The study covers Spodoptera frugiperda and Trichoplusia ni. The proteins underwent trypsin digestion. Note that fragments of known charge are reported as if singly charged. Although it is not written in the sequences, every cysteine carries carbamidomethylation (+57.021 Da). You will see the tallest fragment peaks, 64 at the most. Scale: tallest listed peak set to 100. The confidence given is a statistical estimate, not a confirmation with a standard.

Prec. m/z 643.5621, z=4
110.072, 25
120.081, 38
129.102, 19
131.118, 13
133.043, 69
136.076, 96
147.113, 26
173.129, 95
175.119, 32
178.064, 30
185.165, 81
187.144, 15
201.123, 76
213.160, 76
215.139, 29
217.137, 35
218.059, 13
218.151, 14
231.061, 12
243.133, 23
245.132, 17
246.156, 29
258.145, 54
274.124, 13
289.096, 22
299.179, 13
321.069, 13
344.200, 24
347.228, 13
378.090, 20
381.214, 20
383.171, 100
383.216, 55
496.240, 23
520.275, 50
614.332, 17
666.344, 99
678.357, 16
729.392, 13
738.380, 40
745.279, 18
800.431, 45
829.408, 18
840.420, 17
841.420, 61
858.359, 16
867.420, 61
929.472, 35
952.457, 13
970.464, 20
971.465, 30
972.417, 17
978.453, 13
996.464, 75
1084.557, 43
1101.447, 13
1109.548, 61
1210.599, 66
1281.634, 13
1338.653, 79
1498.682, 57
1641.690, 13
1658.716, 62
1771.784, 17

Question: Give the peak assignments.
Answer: 175.12 -> y1 +R; 246.16 -> y2 +A; 383.22 -> y3 +H; 520.28 -> y4 +H; 738.38 -> y6 +AF; 867.42 -> y7 +E; 996.46 -> y8 +E; 1109.55 -> y9 +L; 1210.60 -> y10 +T; 1281.63 -> y11 +A; 1338.65 -> y12 +G; 1498.68 -> y13 +C; 1658.72 -> y14 +C; 1771.78 -> y15 +L; 213.16 -> b2 +VL; 344.20 -> b3 +M; 729.39 -> b8; 800.43 -> b9 +A; 978.45 -> y8-H2O; 1641.69 -> y14-NH3; 185.17 -> a2; 173.13 -> internal LS-CO; 187.14 -> internal TL-CO; 201.12 -> internal LS; 215.14 -> internal TL; 217.14 -> internal LM-CO; 218.06 -> internal CG; 243.13 -> internal LE; 245.13 -> internal LM; 258.15 -> internal LSG; 274.12 -> internal LC; 289.10 -> internal CGA; 321.07 -> internal CC; 378.09 -> internal CCG; 110.07 -> Imm-H; 120.08 -> Imm-F; 133.04 -> Imm-C(cam)

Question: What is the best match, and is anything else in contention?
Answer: {"VLMLSGAGALCCGATLEEAFHHAR": 0.99}

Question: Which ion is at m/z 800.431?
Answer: The ion at m/z 800.431 is b9, corresponding to the first 9 residues (VLMLSGAGA), charge 1+.

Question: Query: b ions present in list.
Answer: b2, b3, b8 and b9.